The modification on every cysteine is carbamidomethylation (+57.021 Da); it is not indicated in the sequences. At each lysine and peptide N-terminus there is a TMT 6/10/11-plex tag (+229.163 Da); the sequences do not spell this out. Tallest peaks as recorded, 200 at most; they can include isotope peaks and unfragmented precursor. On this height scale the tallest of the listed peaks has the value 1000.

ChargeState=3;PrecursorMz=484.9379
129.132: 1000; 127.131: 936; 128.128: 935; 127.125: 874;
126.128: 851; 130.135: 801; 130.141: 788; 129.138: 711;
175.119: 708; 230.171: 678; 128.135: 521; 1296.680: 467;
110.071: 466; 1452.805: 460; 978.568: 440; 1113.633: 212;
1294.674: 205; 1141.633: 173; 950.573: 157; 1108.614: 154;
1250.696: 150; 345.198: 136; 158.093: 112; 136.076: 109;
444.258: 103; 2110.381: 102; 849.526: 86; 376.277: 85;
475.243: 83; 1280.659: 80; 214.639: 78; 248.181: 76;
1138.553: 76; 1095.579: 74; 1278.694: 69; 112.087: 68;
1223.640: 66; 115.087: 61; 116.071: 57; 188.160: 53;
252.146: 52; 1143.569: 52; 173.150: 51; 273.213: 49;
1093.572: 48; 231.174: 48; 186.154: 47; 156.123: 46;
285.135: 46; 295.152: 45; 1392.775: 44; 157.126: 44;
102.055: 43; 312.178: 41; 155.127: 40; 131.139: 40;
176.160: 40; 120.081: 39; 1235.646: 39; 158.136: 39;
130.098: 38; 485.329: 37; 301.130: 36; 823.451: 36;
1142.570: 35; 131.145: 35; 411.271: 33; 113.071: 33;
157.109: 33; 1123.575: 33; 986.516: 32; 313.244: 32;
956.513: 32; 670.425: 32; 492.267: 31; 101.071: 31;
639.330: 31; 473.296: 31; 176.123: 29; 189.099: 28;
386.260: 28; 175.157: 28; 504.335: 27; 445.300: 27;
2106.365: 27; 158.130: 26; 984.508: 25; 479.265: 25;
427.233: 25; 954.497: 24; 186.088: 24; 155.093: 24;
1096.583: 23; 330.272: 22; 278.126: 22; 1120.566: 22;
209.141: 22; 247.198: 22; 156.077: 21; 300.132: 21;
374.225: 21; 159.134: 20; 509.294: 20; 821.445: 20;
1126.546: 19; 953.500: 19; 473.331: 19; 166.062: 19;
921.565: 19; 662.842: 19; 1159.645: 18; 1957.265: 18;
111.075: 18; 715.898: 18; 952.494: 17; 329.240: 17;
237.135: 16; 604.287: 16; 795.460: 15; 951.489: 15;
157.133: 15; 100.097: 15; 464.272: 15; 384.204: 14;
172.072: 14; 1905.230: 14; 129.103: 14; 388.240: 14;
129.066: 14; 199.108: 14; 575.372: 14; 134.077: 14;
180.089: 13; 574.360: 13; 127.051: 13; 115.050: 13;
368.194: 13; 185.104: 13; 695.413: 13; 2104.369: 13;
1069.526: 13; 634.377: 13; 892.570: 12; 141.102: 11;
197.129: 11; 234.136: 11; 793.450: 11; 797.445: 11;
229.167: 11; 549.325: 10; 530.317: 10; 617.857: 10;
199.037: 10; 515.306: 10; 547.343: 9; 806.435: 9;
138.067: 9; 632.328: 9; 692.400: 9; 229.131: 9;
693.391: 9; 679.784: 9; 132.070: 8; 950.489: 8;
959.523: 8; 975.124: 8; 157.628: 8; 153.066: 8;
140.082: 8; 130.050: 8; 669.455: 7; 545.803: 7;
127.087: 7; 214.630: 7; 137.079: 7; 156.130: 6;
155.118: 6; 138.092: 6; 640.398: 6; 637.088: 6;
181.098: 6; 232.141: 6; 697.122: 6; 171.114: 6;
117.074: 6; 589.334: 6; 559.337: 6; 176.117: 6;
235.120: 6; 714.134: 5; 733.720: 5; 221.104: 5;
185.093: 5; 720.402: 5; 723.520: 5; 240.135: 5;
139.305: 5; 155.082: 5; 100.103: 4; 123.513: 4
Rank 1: DFKEYHR - very strong
Elemental formula: C61[13C]8H103N15[15N]2O17; Theoretical neutral mass: 1451.7927 Da; Precursor error: -0.6 ppm; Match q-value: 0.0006
Assigned peaks: 129.132 = reporter ion, 127.131 = reporter ion, 128.128 = reporter ion, 127.125 = reporter ion, 126.128 = reporter ion, 130.135 = reporter ion, 130.141 = reporter ion, 129.138 = reporter ion, 175.119 = y(1)+, 230.171 = intact tag, 128.135 = reporter ion, 110.071 = immonium H, 1452.805 = parent+, 978.568 = b(4)+, 1113.633 = a(5)+, 1141.633 = b(5)+, 950.573 = a(4)+, 1108.614 = y(6)+, 1250.696 = a(6)+, 345.198 = b(1)+, 158.093 = y(1)-NH3+, 136.076 = immonium Y, 849.526 = b(3)+, 475.243 = y(3)+, 1278.694 = b(6)+, 112.087 = immonium R-NH3, 231.174 = intact tag M+1, 295.152 = y(2)-NH3+, 102.055 = immonium E, 312.178 = y(2)+, 131.139 = reporter ion, 120.081 = immonium F, 131.145 = reporter ion, 157.109 = y(1)-H2O+, 492.267 = b(2)+, 176.123 = y(1)+ M+1, 479.265 = parent-NH3+++, 111.075 = immonium H M+1, 604.287 = y(4)+, 464.272 = a(2)+, 634.377 = int FKE, 797.445 = int FKEY, 545.803 = y(6)-H2O++, 137.079 = immonium Y M+1

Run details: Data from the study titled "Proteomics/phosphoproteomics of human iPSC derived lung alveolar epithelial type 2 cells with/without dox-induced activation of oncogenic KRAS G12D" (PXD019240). The sample comes from Homo sapiens. The sample: strain: iPSC line with NKX2-1 GFP and SFTPC tdTomato reporters; material: iPSC-derived alveolar epithelial type 2 cells; genotype: doxycycline-inducible KRAS G12D in AAVS1; extract: whole proteome; tmt mix: doxycycline vs vehicle. Proteins were cut into peptides with trypsin. The instrument in this experiment was Q Exactive HF-X. These are deconvoluted peaks, so an ion of higher charge, the precursor included, can appear at its 1+ m/z.